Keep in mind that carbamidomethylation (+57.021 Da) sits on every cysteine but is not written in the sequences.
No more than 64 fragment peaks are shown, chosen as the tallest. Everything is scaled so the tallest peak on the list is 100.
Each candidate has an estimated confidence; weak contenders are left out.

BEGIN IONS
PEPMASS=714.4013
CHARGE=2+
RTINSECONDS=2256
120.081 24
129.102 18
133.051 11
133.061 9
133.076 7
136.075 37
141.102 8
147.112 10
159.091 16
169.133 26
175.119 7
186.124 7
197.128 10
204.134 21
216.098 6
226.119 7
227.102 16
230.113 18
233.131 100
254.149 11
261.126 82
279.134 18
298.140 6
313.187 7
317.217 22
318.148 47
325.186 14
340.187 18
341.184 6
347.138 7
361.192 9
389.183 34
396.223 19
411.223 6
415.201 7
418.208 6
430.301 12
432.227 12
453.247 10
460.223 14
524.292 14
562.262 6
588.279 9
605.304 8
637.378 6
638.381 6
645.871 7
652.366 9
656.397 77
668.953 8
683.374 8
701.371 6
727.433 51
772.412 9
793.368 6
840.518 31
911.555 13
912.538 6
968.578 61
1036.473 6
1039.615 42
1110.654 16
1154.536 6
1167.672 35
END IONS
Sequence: M[Oxidation]LGAAGAIAPEILGK
Certainty: near certain
Other possibilities: nothing close
Mods: oxidation on M1
Formula: C63H110N16O19S
Monoisotopic mass: 1426.7854 Da
Precursor mass error: +1.9 ppm
Matched intensity: 73%
Cleavages seen: 12 of 14
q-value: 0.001
Measured neutral mass: 1426.788 Da
Termini: one end was not made by the enzyme
Order not shown by the fragments: M1-L2, P10-E11
Peak annotations:
mz,ion
147.112,y1
204.134,y2
317.217,y3
430.301,y4
656.397,y6
727.433,y7
840.518,y8
911.555,y9
968.578,y10
1039.615,y11
1110.654,y12
1167.672,y13
261.126,b2
318.148,b3
389.183,b4
460.223,b5
588.279,b7
701.371,b8
129.102,y1-H2O
186.124,y2-H2O
638.381,y6-H2O
197.128,b2-CH4SO
254.149,b3-CH4SO
325.186,b4-CH4SO
396.223,b5-CH4SO
453.247,b6-CH4SO
233.131,a2
361.192,a4
432.227,a5
227.102,internal PE
298.140,internal APE
313.187,internal LGAA
340.187,internal PEI
411.223,internal IAPE

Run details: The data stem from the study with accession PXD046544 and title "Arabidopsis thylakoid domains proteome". The sample was prepared from Arabidopsis thaliana. Conditions of this sample: strain: Col-0; genotype: wild type; material: thylakoid stroma lamellae fraction. Proteolysis: trypsin. Instrument: Q Exactive, HCD.